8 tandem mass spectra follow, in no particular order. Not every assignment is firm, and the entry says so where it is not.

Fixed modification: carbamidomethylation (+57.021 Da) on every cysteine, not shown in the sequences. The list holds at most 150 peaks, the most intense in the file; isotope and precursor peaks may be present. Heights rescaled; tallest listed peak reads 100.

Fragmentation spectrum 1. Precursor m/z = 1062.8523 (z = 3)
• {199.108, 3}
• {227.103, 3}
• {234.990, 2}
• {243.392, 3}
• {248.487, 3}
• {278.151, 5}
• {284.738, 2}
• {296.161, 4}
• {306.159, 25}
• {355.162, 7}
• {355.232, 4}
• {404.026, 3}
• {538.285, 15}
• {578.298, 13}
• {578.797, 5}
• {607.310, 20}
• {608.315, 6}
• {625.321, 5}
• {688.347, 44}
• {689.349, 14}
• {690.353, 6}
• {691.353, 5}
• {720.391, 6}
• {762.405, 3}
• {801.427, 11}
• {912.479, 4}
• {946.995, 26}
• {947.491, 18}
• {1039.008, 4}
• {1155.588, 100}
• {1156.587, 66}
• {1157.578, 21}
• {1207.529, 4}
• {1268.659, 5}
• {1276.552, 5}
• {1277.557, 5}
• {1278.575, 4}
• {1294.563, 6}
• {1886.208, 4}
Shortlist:
* LLQYGDMEEGASPPTLESLPEQLPVADMR | 90%
PTMs: none
Fragment matches:
1155.588 → y10
1156.587 → y10+i
688.347 → y6
946.995 → y17^2
306.159 → y2
947.491 → y17^2+i
538.285 → internal-PPTLE
689.349 → y6+i
578.298 → y10^2
801.427 → y7
355.162 → internal-PEQ
1294.563 → b12
690.353 → y6+2i
1277.557 → b12-NH3
578.797 → y10^2+i
625.321 → internal-PPTLES
278.151 → internal-PPT-H2O
1276.552 → b12-H2O
1268.659 → y11
691.353 → y6+3i
355.232 → b3
1207.529 → b11
296.161 → internal-PPT
199.108 → internal-PT
227.103 → internal-PE

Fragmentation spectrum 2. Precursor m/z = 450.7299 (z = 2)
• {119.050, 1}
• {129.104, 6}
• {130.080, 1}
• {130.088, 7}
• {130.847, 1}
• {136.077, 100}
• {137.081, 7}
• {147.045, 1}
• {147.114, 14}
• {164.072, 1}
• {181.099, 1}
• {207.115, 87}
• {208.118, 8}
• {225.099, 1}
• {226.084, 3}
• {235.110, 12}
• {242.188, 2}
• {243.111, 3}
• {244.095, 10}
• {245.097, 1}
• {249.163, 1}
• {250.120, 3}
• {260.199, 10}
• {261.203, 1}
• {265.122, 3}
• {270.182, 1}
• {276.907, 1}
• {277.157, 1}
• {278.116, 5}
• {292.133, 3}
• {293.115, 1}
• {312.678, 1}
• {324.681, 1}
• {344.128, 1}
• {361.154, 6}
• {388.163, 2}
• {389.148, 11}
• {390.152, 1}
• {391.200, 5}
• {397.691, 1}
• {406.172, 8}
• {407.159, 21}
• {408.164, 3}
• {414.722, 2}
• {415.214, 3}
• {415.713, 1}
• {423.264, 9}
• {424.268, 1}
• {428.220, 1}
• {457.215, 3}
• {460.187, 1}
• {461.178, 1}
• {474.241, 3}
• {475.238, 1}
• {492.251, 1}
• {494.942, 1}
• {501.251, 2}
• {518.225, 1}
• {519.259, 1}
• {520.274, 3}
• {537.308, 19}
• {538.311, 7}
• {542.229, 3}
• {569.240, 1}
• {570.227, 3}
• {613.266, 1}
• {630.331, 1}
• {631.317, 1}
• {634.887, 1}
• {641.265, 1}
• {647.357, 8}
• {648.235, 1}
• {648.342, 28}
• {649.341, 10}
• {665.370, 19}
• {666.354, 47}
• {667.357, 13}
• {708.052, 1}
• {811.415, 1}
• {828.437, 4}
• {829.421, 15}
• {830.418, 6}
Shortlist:
* AYQ[+0.9840]NYIK | 65%
* AYQNYIK via the M+1 peak | 30%
The 1 Da shift has two readings: isotope or deamidation.
Fragment matches (best match):
136.077 → imm Y
207.115 → a2
666.354 → y5
407.159 → internal-YQ[+0.9840]N
537.308 → y4
829.421 → y6
147.114 → y1
667.357 → y5+i
235.110 → b2
260.199 → y2
244.095 → internal-Q[+0.9840]N
423.264 → y3
208.118 → a2+i
130.088 → y1-NH3
538.311 → y4+i
137.081 → imm Y+i
830.418 → y6+i
129.104 → y1-H2O
278.116 → internal-NY
391.200 → internal-NYI
415.214 → y6^2
250.120 → internal-NY-CO
408.164 → internal-YQ[+0.9840]N+i
570.227 → internal-YQ[+0.9840]NY
265.122 → internal-YQ[+0.9840]-CO
242.188 → y2-H2O
415.713 → y6^2+i
293.115 → internal-YQ[+0.9840]
249.163 → internal-YI-CO
424.268 → y3+i
277.157 → internal-YI
460.187 → b4-H2O
641.265 → b5
261.203 → y2+i
613.266 → a5
245.097 → internal-Q[+0.9840]N+i

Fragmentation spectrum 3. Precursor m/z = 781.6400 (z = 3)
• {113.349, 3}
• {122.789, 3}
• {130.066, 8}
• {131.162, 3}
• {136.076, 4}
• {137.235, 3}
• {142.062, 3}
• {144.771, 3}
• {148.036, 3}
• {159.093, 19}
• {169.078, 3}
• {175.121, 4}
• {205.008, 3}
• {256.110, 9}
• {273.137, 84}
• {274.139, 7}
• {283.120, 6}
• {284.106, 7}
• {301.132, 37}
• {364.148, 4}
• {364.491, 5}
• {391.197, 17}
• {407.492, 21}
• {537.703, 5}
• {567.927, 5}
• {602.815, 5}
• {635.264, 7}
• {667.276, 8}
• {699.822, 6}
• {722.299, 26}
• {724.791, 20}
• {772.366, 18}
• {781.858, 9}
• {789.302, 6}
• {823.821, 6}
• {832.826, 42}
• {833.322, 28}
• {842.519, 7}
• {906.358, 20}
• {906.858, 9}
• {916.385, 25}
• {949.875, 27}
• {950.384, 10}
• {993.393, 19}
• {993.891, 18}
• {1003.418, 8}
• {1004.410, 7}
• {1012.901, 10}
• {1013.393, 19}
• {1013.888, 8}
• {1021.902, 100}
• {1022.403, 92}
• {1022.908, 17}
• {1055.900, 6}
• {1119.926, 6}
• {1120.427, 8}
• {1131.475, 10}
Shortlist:
* NWGSSFSQ[+0.9840]DSDSQGHSEDSER | 90%
PTMs: deamidation on Q8
Fragment matches:
1021.902 → y19^2
1022.403 → y19^2+i
273.137 → a2
832.826 → y15^2
301.132 → b2
833.322 → y15^2+i
949.875 → y17^2
722.299 → y6
916.385 → y8
724.791 → y13^2
906.358 → y16^2
993.393 → y18^2
159.093 → imm W
1013.393 → y19-NH3^2
993.891 → y18^2+i
1022.908 → y19^2+2i
391.197 → y3
950.384 → y17^2+i
1131.475 → y10
1012.901 → y19-H2O^2
906.858 → y16^2+i
667.276 → y12^2
1013.888 → y19-NH3^2+i
284.106 → b2-NH3
635.264 → y5
274.139 → a2+i
823.821 → y15-H2O^2
789.302 → y14^2
283.120 → b2-H2O
175.121 → y1

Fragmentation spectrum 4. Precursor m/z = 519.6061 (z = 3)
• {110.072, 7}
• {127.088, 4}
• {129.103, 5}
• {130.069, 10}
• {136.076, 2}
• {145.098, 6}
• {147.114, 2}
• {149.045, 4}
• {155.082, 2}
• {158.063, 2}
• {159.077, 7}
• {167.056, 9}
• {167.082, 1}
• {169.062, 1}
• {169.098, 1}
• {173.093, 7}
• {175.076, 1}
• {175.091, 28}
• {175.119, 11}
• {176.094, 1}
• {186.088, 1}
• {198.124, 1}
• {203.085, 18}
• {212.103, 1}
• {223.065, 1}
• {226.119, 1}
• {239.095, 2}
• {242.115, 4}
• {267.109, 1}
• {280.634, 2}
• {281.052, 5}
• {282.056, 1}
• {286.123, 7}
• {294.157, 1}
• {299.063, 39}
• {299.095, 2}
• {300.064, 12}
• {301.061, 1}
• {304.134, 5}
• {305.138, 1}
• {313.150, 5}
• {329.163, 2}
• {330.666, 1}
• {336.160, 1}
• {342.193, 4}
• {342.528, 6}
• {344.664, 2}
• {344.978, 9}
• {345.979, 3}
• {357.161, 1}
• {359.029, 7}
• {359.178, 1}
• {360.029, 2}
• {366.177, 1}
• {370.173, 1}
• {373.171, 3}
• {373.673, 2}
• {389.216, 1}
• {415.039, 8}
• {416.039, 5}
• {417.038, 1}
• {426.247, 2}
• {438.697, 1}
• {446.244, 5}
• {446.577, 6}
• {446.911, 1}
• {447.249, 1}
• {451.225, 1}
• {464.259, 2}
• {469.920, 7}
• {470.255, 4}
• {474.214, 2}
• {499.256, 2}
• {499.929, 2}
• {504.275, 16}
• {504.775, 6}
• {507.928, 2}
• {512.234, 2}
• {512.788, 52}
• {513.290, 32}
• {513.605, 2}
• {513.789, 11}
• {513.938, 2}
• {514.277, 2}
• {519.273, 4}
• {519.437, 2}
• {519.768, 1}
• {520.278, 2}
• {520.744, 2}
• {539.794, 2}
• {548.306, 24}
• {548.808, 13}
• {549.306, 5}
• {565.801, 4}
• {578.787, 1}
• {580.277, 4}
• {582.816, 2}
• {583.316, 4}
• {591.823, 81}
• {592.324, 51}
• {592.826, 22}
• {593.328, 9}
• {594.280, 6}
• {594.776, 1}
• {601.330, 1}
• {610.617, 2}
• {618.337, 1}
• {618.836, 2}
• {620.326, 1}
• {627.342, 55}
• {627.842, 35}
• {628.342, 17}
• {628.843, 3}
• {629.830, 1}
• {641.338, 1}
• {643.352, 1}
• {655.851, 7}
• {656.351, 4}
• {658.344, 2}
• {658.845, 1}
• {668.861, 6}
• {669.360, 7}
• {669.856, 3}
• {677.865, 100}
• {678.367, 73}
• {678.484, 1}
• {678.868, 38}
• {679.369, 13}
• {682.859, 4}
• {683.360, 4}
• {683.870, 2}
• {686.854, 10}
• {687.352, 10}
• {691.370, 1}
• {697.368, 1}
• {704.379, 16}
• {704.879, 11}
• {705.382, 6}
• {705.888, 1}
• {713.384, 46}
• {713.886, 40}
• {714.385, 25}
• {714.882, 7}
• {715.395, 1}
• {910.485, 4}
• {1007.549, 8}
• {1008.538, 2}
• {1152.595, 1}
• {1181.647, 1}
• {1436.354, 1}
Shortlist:
* MATASAPGRAGPNSLR | 99%
PTMs: none
Fragment matches:
677.865 → y14^2
591.823 → y12^2
678.367 → y14^2+i
627.342 → y13^2
512.788 → y10^2
592.324 → y12^2+i
713.384 → y15^2
713.886 → y15^2+i
678.868 → y14^2+2i
627.842 → y13^2+i
513.290 → y10^2+i
175.091 → a2
714.385 → y15^2+2i
548.306 → y11^2
592.826 → y12^2+2i
203.085 → b2
628.342 → y13^2+2i
704.379 → y15-H2O^2
504.275 → y10-NH3^2
548.808 → y11^2+i
679.369 → y14^2+3i
704.879 → y15-H2O^2+i
175.119 → y1
513.789 → y10^2+2i
593.328 → y12^2+3i
1007.549 → y10-NH3
669.360 → y14-H2O^2+i
714.882 → y15^2+3i
173.093 → internal-AT
159.077 → internal-AS
286.123 → b3-H2O
705.382 → y15-H2O^2+2i
145.098 → internal-AT-CO
504.775 → y10-NH3^2+i
668.861 → y14-H2O^2
304.134 → b3
549.306 → y11^2+2i
313.150 → internal-SAPG
127.088 → internal-PG-CO
910.485 → y9-NH3
628.843 → y13^2+3i
669.856 → y14-H2O^2+2i
155.082 → internal-PG
513.605 → parent-H2O^3
539.794 → y11-NH3^2
464.259 → y9^2
582.816 → y12-H2O^2
513.938 → parent-H2O^3+i
514.277 → parent-H2O^3+2i
697.368 → y7-NH3
705.888 → y15-H2O^2+3i
357.161 → b4-H2O
305.138 → b3+i
618.337 → y13-H2O^2
212.103 → internal-PN
643.352 → y6
226.119 → internal-APG
176.094 → a2+i
169.098 → internal-AP

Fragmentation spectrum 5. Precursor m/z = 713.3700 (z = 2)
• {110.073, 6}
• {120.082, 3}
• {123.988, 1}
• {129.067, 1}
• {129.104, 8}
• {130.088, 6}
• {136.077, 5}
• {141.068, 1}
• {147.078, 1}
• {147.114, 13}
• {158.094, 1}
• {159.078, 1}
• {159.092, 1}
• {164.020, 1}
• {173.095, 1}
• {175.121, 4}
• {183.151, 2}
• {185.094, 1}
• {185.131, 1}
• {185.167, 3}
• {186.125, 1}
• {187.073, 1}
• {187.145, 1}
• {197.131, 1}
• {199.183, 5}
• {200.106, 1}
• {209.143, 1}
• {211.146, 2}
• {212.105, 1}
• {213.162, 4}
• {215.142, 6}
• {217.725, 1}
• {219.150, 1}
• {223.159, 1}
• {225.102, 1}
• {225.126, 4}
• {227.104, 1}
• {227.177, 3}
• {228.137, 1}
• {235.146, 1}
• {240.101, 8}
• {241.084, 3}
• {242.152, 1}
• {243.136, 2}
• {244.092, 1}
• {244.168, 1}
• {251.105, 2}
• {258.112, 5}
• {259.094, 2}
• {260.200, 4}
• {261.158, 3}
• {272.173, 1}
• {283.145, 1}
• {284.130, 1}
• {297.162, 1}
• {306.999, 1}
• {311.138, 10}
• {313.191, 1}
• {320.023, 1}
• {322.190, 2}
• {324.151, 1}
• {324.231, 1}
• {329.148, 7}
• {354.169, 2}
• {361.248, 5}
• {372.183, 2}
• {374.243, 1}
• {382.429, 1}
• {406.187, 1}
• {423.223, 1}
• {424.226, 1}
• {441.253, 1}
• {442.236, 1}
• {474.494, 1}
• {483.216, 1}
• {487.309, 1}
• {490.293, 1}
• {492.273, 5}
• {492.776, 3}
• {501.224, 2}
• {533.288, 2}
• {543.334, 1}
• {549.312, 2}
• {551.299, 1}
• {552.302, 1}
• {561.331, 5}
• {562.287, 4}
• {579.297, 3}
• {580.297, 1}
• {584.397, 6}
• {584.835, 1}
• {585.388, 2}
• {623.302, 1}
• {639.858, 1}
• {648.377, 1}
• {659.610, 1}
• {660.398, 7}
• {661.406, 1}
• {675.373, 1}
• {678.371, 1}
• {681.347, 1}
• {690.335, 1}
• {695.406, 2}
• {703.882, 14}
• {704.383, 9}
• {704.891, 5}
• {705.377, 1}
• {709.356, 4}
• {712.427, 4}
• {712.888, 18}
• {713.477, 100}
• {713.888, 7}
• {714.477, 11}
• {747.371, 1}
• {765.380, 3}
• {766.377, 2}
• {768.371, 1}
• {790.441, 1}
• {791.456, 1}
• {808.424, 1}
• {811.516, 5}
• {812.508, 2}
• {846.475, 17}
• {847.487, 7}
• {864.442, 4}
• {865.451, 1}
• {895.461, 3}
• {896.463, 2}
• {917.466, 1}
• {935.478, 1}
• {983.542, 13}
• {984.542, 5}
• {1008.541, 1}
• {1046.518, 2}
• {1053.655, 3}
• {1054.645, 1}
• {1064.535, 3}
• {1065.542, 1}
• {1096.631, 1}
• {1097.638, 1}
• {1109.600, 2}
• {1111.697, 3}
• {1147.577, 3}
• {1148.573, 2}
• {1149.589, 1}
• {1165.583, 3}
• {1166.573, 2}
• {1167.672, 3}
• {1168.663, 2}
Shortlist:
* EQALHWVAETLK via the M+1 peak | 90%
PTMs: none
Fragment matches:
712.888 → parent^2
846.475 → y7
703.882 → parent-H2O^2
983.542 → y8
147.114 → y1
311.138 → b3-H2O
704.383 → parent-H2O^2+i
129.104 → y1-H2O
240.101 → b2-H2O
329.148 → b3
660.398 → y6
130.088 → y1-NH3
110.073 → imm H
215.142 → internal-TL
704.891 → parent-H2O^2+2i
492.273 → y8^2
361.248 → y3
258.112 → b2
984.542 → y8+i
561.331 → y5
864.442 → b7
260.200 → y2
1167.672 → y10
1064.535 → b9
1147.577 → b10-H2O
492.776 → y8^2+i
241.084 → b2-NH3
765.380 → b6
1165.583 → b10
579.297 → b5
766.377 → b6+i
1046.518 → b9-H2O
322.190 → y6-NH3^2
1148.573 → b10-H2O+i
935.478 → b8
580.297 → b5+i
490.293 → y4
1065.542 → b9+i
747.371 → b6-H2O
551.299 → a5
1097.638 → y9+i
197.131 → internal-TL-H2O
187.145 → internal-TL-CO
424.226 → b4-H2O
324.151 → internal-HW
442.236 → b4
917.466 → b8-H2O
1096.631 → y9
552.302 → a5+i
661.406 → y6+i
865.451 → b7+i
648.377 → y11^2
639.858 → y11-NH3^2
200.106 → internal-QA
313.191 → internal-QAL
185.131 → internal-AL
159.092 → imm W

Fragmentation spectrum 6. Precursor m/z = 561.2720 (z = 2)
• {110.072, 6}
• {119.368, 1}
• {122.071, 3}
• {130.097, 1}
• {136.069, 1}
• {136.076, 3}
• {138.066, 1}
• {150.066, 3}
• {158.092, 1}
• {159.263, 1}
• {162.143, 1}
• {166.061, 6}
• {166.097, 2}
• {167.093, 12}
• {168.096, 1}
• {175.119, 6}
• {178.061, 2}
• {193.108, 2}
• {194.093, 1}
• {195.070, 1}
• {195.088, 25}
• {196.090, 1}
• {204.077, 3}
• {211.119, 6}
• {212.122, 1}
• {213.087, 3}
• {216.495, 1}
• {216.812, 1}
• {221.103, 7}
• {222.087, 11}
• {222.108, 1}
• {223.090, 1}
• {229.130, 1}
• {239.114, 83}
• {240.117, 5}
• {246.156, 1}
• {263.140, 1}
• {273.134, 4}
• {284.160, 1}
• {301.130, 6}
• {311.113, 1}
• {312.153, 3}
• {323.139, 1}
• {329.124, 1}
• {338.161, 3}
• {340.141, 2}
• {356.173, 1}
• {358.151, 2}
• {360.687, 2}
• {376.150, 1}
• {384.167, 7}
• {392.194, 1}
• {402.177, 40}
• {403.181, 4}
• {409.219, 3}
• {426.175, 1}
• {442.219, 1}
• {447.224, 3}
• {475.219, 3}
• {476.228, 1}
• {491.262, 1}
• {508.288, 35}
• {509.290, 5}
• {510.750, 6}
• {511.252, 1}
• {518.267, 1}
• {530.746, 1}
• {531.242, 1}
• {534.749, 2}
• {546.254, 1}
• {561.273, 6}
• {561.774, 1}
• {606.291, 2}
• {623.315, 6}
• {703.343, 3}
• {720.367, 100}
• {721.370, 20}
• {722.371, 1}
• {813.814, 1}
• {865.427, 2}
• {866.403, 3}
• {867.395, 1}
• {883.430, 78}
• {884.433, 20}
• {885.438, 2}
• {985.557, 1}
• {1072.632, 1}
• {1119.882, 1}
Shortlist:
* THYPDVYAR | 99%
PTMs: none
Fragment matches:
720.367 → y6
239.114 → b2
883.430 → y7
402.177 → b3
508.288 → y4
884.433 → y7+i
721.370 → y6+i
384.167 → b3-H2O
221.103 → b2-H2O
561.273 → parent^2
175.119 → y1
211.119 → a2
510.750 → y8^2
301.130 → internal-HY
110.072 → imm H
623.315 → y5
240.117 → b2+i
509.290 → y4+i
273.134 → internal-HY-CO
403.181 → b3+i
312.153 → internal-PDV
409.219 → y3
136.076 → imm Y
213.087 → internal-PD
475.219 → internal-YPDV
866.403 → y7-NH3
703.343 → y6-NH3
885.438 → y7+2i
606.291 → y5-NH3
360.687 → y6^2
865.427 → y7-H2O
392.194 → y3-NH3
229.130 → y2-NH3
561.774 → parent^2+i
511.252 → y8^2+i
246.156 → y2
722.371 → y6+2i
376.150 → internal-YPD
158.092 → y1-NH3
546.254 → internal-PDVYA
263.140 → internal-VY
491.262 → y4-NH3
442.219 → y7^2
222.108 → b2-H2O+i
212.122 → a2+i

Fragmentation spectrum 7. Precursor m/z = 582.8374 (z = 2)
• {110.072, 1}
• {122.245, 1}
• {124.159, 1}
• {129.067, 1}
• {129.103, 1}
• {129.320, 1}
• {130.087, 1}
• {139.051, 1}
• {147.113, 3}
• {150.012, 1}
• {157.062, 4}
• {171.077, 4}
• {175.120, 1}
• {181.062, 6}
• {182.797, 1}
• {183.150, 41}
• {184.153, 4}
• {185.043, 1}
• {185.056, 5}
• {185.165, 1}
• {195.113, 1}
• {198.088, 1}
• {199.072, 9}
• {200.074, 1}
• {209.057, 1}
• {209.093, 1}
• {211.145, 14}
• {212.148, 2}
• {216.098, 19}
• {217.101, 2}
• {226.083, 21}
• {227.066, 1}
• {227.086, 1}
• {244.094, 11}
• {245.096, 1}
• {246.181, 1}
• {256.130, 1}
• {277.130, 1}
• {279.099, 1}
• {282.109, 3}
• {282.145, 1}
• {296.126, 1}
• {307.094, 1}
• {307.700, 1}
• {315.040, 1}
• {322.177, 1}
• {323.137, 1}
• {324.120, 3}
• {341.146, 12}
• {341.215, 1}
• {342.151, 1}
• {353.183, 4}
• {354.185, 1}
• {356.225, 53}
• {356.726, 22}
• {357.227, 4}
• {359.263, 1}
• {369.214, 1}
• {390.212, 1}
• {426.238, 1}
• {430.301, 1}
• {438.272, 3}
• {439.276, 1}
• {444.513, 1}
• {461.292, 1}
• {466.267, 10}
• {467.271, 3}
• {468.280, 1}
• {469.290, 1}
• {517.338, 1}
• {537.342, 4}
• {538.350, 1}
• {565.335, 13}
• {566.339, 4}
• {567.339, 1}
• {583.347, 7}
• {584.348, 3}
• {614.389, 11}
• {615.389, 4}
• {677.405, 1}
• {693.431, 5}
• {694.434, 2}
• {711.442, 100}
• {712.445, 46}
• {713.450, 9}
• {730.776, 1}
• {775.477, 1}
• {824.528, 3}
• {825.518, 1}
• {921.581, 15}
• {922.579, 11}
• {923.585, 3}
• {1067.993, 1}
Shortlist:
* NEPIPPSALVK | 99%
PTMs: none
Fragment matches:
711.442 → y7
356.225 → y7^2
712.445 → y7+i
183.150 → internal-PI-CO
356.726 → y7^2+i
226.083 → b2-H2O
216.098 → a2
921.581 → y9
211.145 → internal-PI
565.335 → internal-PPSALV
341.146 → b3
614.389 → y6
922.579 → y9+i
244.094 → b2
466.267 → internal-PPSAL
713.450 → y7+2i
693.431 → y7-H2O
566.339 → internal-PPSALV+i
184.153 → internal-PI-CO+i
615.389 → y6+i
353.183 → internal-PPSA
357.227 → y7^2+2i
467.271 → internal-PPSAL+i
923.585 → y9+2i
324.120 → b3-NH3
824.528 → y8
147.113 → y1
694.434 → y7-H2O+i
217.101 → a2+i
212.148 → internal-PI+i
369.214 → internal-PSAL
517.338 → y5
323.137 → b3-H2O
129.103 → y1-H2O
282.145 → internal-PPS
461.292 → y9^2
245.096 → b2+i
342.151 → b3+i
468.280 → internal-PSALV
227.086 → b2-H2O+i
567.339 → internal-PPSALV+2i
130.087 → y1-NH3
430.301 → y4
256.130 → internal-PSA
354.185 → internal-PPSA+i
195.113 → internal-PP
227.066 → b2-NH3
246.181 → y2
307.700 → y6^2
359.263 → y3

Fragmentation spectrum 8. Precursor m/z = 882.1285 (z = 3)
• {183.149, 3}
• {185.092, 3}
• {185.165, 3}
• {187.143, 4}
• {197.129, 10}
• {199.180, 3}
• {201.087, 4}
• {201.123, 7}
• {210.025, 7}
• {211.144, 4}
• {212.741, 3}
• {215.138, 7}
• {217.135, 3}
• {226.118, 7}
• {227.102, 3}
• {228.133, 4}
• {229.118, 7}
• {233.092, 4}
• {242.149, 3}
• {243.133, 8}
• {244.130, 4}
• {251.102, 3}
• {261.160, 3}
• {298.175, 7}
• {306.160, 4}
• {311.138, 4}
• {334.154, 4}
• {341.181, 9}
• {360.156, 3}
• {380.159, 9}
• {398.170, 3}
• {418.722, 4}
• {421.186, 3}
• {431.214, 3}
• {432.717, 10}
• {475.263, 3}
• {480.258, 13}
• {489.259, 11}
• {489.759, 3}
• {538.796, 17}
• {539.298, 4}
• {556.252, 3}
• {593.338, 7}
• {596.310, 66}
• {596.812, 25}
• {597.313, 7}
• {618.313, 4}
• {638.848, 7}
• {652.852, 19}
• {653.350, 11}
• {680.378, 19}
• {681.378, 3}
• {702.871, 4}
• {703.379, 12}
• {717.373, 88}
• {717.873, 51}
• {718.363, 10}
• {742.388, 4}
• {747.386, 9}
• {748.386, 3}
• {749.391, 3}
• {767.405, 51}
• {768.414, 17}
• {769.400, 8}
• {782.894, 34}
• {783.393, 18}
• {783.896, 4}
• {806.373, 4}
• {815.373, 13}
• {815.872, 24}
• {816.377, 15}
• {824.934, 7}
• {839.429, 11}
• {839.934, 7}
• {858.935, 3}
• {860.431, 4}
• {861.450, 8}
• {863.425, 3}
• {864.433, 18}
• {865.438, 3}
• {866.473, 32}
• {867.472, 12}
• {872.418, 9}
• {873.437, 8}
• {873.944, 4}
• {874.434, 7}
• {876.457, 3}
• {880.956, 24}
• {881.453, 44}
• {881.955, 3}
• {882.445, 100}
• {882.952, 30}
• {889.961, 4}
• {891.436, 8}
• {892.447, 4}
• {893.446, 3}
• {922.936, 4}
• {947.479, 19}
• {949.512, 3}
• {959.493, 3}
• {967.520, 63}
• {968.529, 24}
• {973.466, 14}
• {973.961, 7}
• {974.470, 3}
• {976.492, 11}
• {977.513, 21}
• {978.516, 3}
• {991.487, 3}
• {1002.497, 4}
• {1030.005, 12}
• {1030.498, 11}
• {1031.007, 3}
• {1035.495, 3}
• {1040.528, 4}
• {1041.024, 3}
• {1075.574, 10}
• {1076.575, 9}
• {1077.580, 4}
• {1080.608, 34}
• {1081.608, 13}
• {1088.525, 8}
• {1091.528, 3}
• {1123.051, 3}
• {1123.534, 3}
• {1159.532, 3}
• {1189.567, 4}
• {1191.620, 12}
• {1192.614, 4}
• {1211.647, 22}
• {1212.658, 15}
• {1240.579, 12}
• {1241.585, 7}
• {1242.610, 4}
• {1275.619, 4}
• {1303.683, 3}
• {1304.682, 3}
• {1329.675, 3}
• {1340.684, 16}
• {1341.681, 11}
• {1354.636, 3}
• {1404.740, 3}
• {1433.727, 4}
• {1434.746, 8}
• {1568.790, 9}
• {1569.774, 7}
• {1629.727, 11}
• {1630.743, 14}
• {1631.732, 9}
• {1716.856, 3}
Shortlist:
* SLSGPREHIVDLEMLTVSSIGTFR | 99%
PTMs: none
Fragment matches:
717.373 → b13^2
596.310 → b11^2
967.520 → y9
767.405 → y7
717.873 → b13^2+i
1080.608 → y10
782.894 → b14^2
866.473 → y8
596.812 → b11^2+i
968.529 → y9+i
1211.647 → y11
977.513 → b9
652.852 → b12^2
680.378 → y6
783.393 → b14^2+i
864.433 → b8
538.796 → b10^2
768.414 → y7+i
1340.684 → y12
1212.658 → y11+i
480.258 → y4
1081.608 → y10+i
867.472 → y8+i
1191.620 → b11
489.259 → b9^2
653.350 → b12^2+i
1341.681 → y12+i
839.429 → b15^2
197.129 → internal-LT-H2O
432.717 → b8^2
1568.790 → y14
243.133 → internal-LE
201.123 → b2
839.934 → b15^2+i
593.338 → y5
597.313 → b11^2+2i
215.138 → internal-LT
187.143 → internal-LT-CO
1433.727 → b13
1192.614 → b11+i
539.298 → b10^2+i
889.961 → b16^2
783.896 → b14^2+2i
876.457 → parent-NH3^3
959.493 → y17^2
1304.682 → b12
475.263 → y9-H2O^2
749.391 → y7-H2O
865.438 → b8+i
978.516 → b9+i
949.512 → y9-H2O
489.759 → b9^2+i
681.378 → y6+i
Probably co-isolated: DLMTDLKSEISGDLAR (2+, m/z 882.44): b2 229.118, b3 360.156, y9 947.479, y10 1075.574, y12 1303.683, y13 1404.740

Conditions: The sample analysed here came from Homo sapiens. The protein sample was treated with trypsin for digestion. Fragmentation was carried out by HCD.